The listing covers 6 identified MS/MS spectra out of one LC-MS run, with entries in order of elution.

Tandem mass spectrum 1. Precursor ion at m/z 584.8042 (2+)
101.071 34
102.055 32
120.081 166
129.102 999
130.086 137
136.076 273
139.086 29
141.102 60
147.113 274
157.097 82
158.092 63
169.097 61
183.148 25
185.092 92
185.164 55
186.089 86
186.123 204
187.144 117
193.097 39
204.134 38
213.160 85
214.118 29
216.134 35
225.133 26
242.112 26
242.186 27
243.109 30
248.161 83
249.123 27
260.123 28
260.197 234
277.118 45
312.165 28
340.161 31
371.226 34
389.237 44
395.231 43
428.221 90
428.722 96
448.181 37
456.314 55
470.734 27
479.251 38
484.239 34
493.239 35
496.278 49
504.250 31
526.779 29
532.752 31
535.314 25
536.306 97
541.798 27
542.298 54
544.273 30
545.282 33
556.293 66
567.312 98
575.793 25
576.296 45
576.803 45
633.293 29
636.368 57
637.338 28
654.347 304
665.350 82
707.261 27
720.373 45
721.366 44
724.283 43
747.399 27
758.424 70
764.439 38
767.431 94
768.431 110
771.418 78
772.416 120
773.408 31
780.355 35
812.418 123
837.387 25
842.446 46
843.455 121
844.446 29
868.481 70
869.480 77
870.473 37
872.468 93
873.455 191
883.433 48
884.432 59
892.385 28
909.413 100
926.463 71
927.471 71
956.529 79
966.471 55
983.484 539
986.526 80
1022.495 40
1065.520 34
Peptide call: GKGNFEFELK
Match confidence: confident
Other contenders: none found
Formula: C54H81N13O16
Calculated monoisotopic mass: 1167.5924 Da
Matched intensity: 45%
Bonds covered: 9 of 9
From protein: Alpha-2-macroglobulin domain protein (Celly_1124, F0RFK4)
Position in protein: 921-930
Fragment ions:
- 102.055: imm(E)
- 120.081: imm(F)
- 129.102: y1-H2O
- 130.086: y1-NH3
- 147.113: y1
- 169.097: b2-NH3
- 186.123: b2
- 225.133: b3-H2O
- 242.186: y2-H2O
- 260.197: y2
- 340.161: b4-NH3
- 371.226: y3-H2O
- 389.237: y3
- 448.181: internal GNFE
- 536.306: y4
- 556.293: y9++
- 575.793: p-H2O++
- 576.296: p-NH3++
- 576.803: p-NH3++ M+1
- 633.293: b6
- 665.350: y5
- 812.418: y6
- 892.385: b8-NH3
- 909.413: b8
- 926.463: y7
- 927.471: y7 M+1
- 983.484: y8
- 1022.495: b9

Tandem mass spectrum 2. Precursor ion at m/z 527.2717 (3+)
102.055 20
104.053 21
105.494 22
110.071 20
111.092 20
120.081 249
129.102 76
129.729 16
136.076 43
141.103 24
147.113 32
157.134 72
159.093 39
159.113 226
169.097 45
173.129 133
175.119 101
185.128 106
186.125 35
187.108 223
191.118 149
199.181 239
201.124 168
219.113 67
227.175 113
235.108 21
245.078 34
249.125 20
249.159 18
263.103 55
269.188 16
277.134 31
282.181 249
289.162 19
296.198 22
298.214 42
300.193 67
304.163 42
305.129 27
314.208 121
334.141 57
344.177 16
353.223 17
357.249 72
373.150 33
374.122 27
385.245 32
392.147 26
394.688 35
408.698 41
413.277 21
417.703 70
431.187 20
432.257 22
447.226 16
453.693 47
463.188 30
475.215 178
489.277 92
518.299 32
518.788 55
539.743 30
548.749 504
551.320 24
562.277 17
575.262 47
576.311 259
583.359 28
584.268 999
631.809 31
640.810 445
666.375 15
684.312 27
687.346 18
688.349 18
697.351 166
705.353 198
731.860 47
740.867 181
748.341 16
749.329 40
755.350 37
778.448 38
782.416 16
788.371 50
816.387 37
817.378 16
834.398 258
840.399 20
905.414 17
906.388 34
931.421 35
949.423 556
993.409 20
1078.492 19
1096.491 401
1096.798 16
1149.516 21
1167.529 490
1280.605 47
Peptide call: VSLIAFDEESGKER
Match confidence: confident
Other contenders: none found
Formula: C68H110N18O25
Calculated monoisotopic mass: 1578.7890 Da
Matched intensity: 87%
Bonds covered: 13 of 13
From protein: DUF4494 domain-containing protein (Celly_2106, F0REF2)
Position in protein: 81-94
Fragment ions:
- 102.055: imm(E)
- 120.081: imm(F)
- 157.134: internal IA-CO
- 159.113: a2
- 169.097: b2-H2O
- 173.129: internal SL-CO
- 175.119: y1
- 185.128: internal IA
- 186.125: internal GK
- 187.108: b2
- 191.118: internal AF-CO
- 199.181: internal LI-CO
- 201.124: internal SL
- 219.113: internal AF
- 227.175: internal LI
- 235.108: internal FD-CO
- 245.078: internal DE
- 263.103: internal FD
- 282.181: b3-H2O
- 296.198: internal SLI-H2O
- 298.214: internal LIA
- 300.193: b3
- 304.163: y2
- 314.208: internal SLI
- 334.141: internal AFD
- 344.177: y6-H2O++
- 374.122: internal DEE
- 385.245: internal SLIA
- 392.147: internal FDE
- 408.698: y7-H2O++
- 413.277: b4
- 417.703: y7++
- 432.257: y3
- 447.226: internal IAFD
- 475.215: y8++
- 489.277: y4
- 539.743: y9-H2O++
- 548.749: y9++
- 575.262: y10-H2O++
- 576.311: y5
- 584.268: y10++
- 631.809: y11-H2O++
- 640.810: y11++
- 687.346: y6-H2O
- 688.349: y12-H2O++
- 697.351: y12++
- 705.353: y6
- 731.860: y13-H2O++
- 740.867: y13++
- 816.387: y7-H2O
- 834.398: y7
- 931.421: y8-H2O
- 949.423: y8
- 1096.491: y9
- 1149.516: y10-H2O
- 1167.529: y10
- 1280.605: y11

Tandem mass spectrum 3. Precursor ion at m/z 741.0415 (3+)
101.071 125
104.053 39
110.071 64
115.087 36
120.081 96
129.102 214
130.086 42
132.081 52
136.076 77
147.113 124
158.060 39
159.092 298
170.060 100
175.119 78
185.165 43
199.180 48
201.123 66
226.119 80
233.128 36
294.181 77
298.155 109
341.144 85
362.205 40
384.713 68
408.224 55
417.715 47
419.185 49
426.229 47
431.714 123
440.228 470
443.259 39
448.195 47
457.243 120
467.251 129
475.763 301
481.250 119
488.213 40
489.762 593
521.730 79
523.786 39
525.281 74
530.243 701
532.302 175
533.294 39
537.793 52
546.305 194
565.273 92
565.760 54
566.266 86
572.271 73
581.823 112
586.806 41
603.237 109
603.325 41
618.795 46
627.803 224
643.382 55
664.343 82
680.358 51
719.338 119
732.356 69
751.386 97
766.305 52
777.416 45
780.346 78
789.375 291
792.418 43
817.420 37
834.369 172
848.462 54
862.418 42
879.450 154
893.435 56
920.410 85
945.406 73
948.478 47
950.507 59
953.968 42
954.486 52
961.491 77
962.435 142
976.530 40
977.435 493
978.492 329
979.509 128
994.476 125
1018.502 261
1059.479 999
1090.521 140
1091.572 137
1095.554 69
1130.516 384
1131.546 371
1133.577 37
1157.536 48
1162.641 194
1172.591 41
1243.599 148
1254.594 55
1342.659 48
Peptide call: WKVEHAQVIAPQDFDYFK
Match confidence: confident
Other contenders: none found
Formula: C106H149N25O28
Calculated monoisotopic mass: 2220.1004 Da
Matched intensity: 56%
Bonds covered: 14 of 17
From protein: Amidohydrolase 3 (Celly_2288, F0RGB7)
Position in protein: 373-390
Fragment ions:
- 101.071: imm(Q)
- 110.071: imm(H)
- 120.081: imm(F)
- 129.102: y1-H2O
- 130.086: y1-NH3
- 136.076: imm(Y)
- 147.113: y1
- 159.092: imm(W)
- 226.119: internal PQ
- 294.181: y2
- 298.155: b2-NH3
- 341.144: internal PQD
- 431.714: b7-NH3++
- 440.228: b7++
- 457.243: y3
- 481.250: b8-NH3++
- 488.213: internal PQDF
- 489.762: b8++
- 521.730: y8-NH3++
- 525.281: b4-H2O
- 530.243: y8++
- 537.793: b9-NH3++
- 546.305: b9++
- 565.760: y9++
- 572.271: y4
- 581.823: b10++
- 603.237: internal PQDFD
- 680.358: b5
- 719.338: y5
- 751.386: b6
- 766.305: internal PQDFDY
- 834.369: y6
- 862.418: b7-NH3
- 879.450: b7
- 945.406: y7-NH3
- 953.968: y16++
- 961.491: b8-NH3
- 962.435: y7
- 1059.479: y8
- 1130.516: y9
- 1162.641: b10
- 1243.599: y10
- 1342.659: y11

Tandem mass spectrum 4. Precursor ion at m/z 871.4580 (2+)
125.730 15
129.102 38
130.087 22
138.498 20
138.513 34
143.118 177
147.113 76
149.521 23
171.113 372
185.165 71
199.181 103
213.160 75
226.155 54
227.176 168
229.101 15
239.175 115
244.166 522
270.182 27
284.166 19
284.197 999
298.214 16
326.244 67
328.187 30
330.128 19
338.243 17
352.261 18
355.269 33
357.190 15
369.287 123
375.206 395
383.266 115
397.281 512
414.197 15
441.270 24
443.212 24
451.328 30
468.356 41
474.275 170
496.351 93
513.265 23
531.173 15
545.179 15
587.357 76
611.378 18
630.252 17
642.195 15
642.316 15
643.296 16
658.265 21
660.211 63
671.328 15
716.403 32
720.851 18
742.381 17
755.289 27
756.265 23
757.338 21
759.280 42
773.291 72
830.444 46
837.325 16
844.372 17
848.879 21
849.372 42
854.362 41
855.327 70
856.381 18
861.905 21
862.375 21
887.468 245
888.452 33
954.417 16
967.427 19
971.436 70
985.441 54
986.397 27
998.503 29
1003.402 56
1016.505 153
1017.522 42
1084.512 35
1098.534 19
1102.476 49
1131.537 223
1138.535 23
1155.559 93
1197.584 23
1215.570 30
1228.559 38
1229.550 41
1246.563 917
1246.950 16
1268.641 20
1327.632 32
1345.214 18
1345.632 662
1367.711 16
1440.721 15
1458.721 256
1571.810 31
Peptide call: AVILVDDEGNEIVMPK
Match confidence: confident
Other contenders: none found
Formula: C76H128N18O26S
Calculated monoisotopic mass: 1740.8968 Da
Matched intensity: 80%
Bonds covered: 14 of 15
From protein: Transcription termination/antitermination protein NusA (nusA, F0RCH8)
Position in protein: 152-167
Fragment ions:
- 129.102: y1-H2O
- 130.087: y1-NH3
- 143.118: a2
- 147.113: y1
- 171.113: b2
- 185.165: internal VI-CO
- 199.181: internal IL-CO
- 213.160: internal VI
- 226.155: y2-H2O
- 227.176: internal IL
- 229.101: internal MP
- 244.166: y2
- 284.197: b3
- 326.244: internal VIL
- 328.187: internal LVD
- 330.128: internal VDD
- 369.287: a4
- 375.206: y3
- 397.281: b4
- 414.197: internal GNEI
- 441.270: internal ILVD
- 443.212: internal LVDD
- 468.356: a5
- 474.275: y4
- 496.351: b5
- 587.357: y5
- 611.378: b6
- 716.403: y6
- 720.851: y13-H2O++
- 830.444: y7
- 887.468: y8
- 998.503: y9-H2O
- 1016.505: y9
- 1131.537: y10
- 1138.535: b11-NH3
- 1155.559: b11
- 1228.559: y11-H2O
- 1246.563: y11
- 1268.641: b12
- 1327.632: y12-H2O
- 1345.632: y12
- 1367.711: b13
- 1458.721: y13
- 1571.810: y14

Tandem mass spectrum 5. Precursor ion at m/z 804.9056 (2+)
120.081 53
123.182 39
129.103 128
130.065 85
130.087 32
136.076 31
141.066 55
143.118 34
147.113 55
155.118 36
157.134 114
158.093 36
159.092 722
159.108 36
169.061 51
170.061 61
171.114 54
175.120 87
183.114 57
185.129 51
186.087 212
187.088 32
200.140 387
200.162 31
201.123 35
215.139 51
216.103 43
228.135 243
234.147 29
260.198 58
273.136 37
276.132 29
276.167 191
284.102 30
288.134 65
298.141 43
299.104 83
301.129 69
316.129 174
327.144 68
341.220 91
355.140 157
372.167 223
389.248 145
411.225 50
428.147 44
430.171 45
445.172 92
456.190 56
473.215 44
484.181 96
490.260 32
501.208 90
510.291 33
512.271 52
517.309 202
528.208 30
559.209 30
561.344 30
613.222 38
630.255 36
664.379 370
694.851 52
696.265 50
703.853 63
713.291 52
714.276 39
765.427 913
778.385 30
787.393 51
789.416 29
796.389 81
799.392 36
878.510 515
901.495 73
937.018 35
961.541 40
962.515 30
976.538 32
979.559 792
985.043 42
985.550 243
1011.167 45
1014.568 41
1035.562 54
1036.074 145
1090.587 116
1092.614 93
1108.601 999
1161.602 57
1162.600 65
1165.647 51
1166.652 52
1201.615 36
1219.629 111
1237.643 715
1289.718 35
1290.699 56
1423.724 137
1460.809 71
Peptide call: ANWEETLTFQITR
Match confidence: confident
Other contenders: none found
Formula: C72H109N19O23
Calculated monoisotopic mass: 1607.7944 Da
Matched intensity: 67%
Bonds covered: 11 of 12
From protein: SbsA Ig-like domain-containing protein (Celly_1093, F0REW7)
Position in protein: 524-536
Fragment ions:
- 120.081: imm(F)
- 158.093: a2
- 159.092: imm(W)
- 169.061: b2-NH3
- 175.120: y1
- 186.087: b2
- 215.139: internal TL
- 273.136: internal NW-CO
- 276.132: internal FQ
- 276.167: y2
- 288.134: internal WE-CO
- 301.129: internal NW
- 316.129: internal WE
- 355.140: b3-NH3
- 372.167: b3
- 389.248: y3
- 430.171: internal NWE
- 445.172: internal WEE
- 473.215: a4
- 484.181: b4-NH3
- 501.208: b4
- 517.309: y4
- 613.222: b5-NH3
- 630.255: b5
- 664.379: y5
- 703.853: y11-NH3++
- 713.291: b6-H2O
- 714.276: b6-NH3
- 765.427: y6
- 796.389: p-NH3++
- 878.510: y7
- 961.541: y8-H2O
- 979.559: y8
- 1090.587: y9-H2O
- 1108.601: y9
- 1219.629: y10-H2O
- 1237.643: y10
- 1423.724: y11

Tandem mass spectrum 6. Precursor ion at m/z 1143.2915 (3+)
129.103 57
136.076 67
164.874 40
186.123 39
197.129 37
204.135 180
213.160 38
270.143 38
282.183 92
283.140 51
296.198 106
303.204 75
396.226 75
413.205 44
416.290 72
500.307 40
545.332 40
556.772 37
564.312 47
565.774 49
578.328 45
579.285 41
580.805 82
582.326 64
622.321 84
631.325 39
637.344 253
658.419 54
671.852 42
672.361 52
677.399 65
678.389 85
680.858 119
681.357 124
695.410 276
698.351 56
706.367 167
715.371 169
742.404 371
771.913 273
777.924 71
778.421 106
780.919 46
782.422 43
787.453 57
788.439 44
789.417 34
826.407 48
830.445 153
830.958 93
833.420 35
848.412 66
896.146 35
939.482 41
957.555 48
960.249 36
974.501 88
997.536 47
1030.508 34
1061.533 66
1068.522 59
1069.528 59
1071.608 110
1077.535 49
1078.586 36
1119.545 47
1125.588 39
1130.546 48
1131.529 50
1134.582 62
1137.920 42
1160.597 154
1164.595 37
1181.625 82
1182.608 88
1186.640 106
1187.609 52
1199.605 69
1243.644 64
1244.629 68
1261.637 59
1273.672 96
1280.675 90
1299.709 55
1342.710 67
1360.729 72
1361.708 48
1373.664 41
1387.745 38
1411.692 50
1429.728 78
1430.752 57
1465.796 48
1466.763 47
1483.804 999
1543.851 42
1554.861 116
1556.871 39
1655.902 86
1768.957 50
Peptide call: VSLPANISSQYISSLVLTAPSLDNGLELELVGK
Match confidence: confident
Other contenders: none found
Formula: C153H255N37O51
Calculated monoisotopic mass: 3426.8498 Da
Matched intensity: 51%
Bonds covered: 20 of 32
From protein: 3-phosphoshikimate 1-carboxyvinyltransferase (aroA, F0RDQ4)
Position in protein: 138-170
Fragment ions:
- 129.103: y1-H2O
- 136.076: imm(Y)
- 186.123: y2-H2O
- 204.135: y2
- 213.160: internal LV
- 270.143: internal TAP
- 282.183: b3-H2O
- 283.140: internal PAN
- 303.204: y3
- 396.226: internal LPAN
- 413.205: internal PSLD
- 416.290: y4
- 545.332: y5
- 564.312: b6-H2O
- 582.326: b6
- 658.419: y6
- 677.399: b7-H2O
- 678.389: b7-NH3
- 695.410: b7
- 742.404: y14++
- 777.924: y15++
- 778.421: y15++ M+1
- 787.453: y7
- 957.555: y9
- 997.536: b10
- 1071.608: y10
- 1160.597: b11
- 1186.640: y11
- 1273.672: b12
- 1299.709: y12
- 1342.710: b13-H2O
- 1360.729: b13
- 1429.728: b14-H2O
- 1465.796: y14-H2O
- 1466.763: y14-NH3
- 1483.804: y14
- 1554.861: y15
- 1655.902: y16
- 1768.957: y17

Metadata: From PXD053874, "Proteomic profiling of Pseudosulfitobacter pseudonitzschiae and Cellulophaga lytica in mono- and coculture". Species in the dataset: Cellulophaga lytica and Pseudosulfitobacter pseudonitzschiae. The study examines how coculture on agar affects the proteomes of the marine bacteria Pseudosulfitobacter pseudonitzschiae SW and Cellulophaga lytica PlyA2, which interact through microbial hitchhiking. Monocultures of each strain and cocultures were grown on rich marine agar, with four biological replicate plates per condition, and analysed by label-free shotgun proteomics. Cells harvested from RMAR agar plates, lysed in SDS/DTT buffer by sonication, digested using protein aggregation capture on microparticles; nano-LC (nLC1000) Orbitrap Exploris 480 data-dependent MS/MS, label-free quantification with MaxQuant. Sample conditions: material: cells from agar colonies; medium: RMAR agar (1.2% agar). Digestion protease: trypsin. Fragmentation was carried out by HCD, with Orbitrap Exploris 480 as the instrument.